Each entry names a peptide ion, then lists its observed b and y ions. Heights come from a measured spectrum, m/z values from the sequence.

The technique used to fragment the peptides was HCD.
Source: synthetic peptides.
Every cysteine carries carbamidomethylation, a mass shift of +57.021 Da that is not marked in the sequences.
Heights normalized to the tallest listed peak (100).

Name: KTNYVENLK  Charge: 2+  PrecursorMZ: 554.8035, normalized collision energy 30
147.113	35	y1
230.150	10	b2
260.197	12	y2
344.193	1	b3
374.240	18	y3
503.282	23	y4
507.256	2	b4
602.351	27	y5
606.325	11	b5
735.367	12	b6
765.414	25	y6
849.410	21	b7
879.457	62	y7
962.494	25	b8
980.505	100	y8

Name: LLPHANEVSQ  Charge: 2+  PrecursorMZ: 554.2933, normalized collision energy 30
147.076	68	y1
227.175	12	b2
234.108	100	y2
333.177	3	y3
388.208	3	b7 2+
437.743	1	b8 2+
461.287	4	b4
481.259	2	b9 2+
532.324	7	b5
646.367	4	b6
775.410	31	b7
874.478	37	b8
881.411	22	y8
961.510	15	b9

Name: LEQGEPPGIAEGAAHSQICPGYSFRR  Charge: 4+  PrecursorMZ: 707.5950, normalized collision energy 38
175.119	64	y1
243.134	49	b2
371.193	12	b3
428.214	11	b4
441.733	15	y7 2+
503.246	14	y12 3+
521.748	9	y8 2+
526.925	3	y13 3+
557.257	5	b5
569.611	4	y15 3+
578.290	10	y9 2+
612.625	5	y16 3+
636.304	16	y17 3+
642.319	8	y10 2+
685.835	42	y11 2+
693.006	6	y19 3+
725.357	38	y20 3+
729.355	3	b15 2+
754.365	29	y12 2+
757.708	63	y21 3+
772.871	3	b16 2+
785.405	3	y6
789.883	26	y13 2+
808.384	5	b8
825.402	18	y14 2+
836.900	6	b17 2+
853.913	78	y15 2+
882.458	20	y7
918.434	55	y16 2+
953.952	100	y17 2+
1010.495	20	y18 2+
1021.984	3	b20 2+
1039.005	67	y19 2+
1042.489	10	y8
1087.532	66	y20 2+
1136.058	15	y21 2+
1155.573	5	y9
1283.631	3	y10
1370.663	3	y11

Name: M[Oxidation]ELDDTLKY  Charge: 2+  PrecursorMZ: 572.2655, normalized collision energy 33
182.081	35	y1
277.085	56	b2
310.176	100	y2
390.169	41	b3
423.260	14	y3
434.227	1	y7 2+
505.196	12	b4
524.308	18	y4
620.223	12	b5
721.271	15	b6
754.362	51	y6
834.355	3	b7
867.446	45	y7
996.488	14	y8

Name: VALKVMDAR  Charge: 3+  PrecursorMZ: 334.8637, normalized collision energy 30
171.113	6	b2
175.119	11	y1
246.156	100	y2
360.197	23	y6 2+
361.183	11	y3
412.292	8	b4
416.739	4	y7 2+
452.258	4	y8 2+
492.223	39	y4
591.292	83	y5
719.387	33	y6

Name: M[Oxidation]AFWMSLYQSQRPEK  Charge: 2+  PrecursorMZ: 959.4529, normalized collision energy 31
147.113	46	y1
219.080	46	b2
276.155	13	y2
366.148	71	b3
529.309	18	y4
552.228	17	b4
618.323	16	y10 2+
744.400	32	y6
776.882	21	y12 2+
850.417	24	y13 2+
872.458	20	y7
1035.522	57	y8
1148.606	35	y9
1235.638	100	y10
1366.678	68	y11
1552.758	39	y12

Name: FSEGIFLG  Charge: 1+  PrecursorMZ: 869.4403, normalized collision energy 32
189.123	8	y2
235.108	51	b2
336.192	11	y3
364.150	18	b3
421.172	100	b4
534.256	42	b5
681.324	18	b6
794.408	3	b7

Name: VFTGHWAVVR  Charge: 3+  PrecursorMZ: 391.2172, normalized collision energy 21
175.119	3	y1
247.144	9	b2
274.187	2	y2
373.256	4	y3
384.219	26	y6 2+
412.730	13	y7 2+
444.293	11	y4
463.254	100	y8 2+
536.788	88	y9 2+
630.372	18	y5
767.431	1	y6
824.453	4	y7